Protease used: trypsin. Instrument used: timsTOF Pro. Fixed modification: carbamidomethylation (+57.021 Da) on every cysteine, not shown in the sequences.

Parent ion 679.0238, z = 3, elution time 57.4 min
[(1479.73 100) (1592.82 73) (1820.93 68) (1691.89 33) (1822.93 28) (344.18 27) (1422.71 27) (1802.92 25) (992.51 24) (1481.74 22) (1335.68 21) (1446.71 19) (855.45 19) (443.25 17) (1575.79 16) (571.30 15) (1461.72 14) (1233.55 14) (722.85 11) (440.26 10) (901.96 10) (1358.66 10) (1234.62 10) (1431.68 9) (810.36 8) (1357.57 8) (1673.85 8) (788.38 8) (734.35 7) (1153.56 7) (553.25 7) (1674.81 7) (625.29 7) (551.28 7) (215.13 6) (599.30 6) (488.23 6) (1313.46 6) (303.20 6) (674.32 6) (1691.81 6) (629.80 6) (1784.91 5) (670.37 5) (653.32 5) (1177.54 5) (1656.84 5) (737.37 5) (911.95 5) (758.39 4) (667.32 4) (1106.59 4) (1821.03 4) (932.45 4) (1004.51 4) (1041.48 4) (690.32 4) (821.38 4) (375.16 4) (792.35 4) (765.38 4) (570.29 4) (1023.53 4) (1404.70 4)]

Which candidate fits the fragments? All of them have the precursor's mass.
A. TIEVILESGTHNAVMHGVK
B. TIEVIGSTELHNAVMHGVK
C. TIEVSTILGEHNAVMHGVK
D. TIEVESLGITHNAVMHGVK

Option B, TIEVIGSTELHNAVMHGVK. Matched ions (b and y): 13 for A, 16 for B, 12 for C and 12 for D.

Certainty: very high, 99%
Annotation: y(14) (1479.73) | y(15) (1592.82) | y(17) (1820.93) | y(16) (1691.89) | b(3) (344.18) | y(13) (1422.71) | y(17)-H2O (1802.92) | y(9) (992.51) | y(12) (1335.68) | y(8) (855.45) | b(4) (443.25) | y(15)-NH3 (1575.79) | y(5) (571.30) | y(14)-H2O (1461.72) | y(4) (440.26) | y(17)-H2O++ (901.96) | y(11) (1234.62) | y(16)-H2O (1673.85) | b(2) (215.13) | y(3) (303.20) | y(6) (670.37) | y(13)-H2O (1404.70)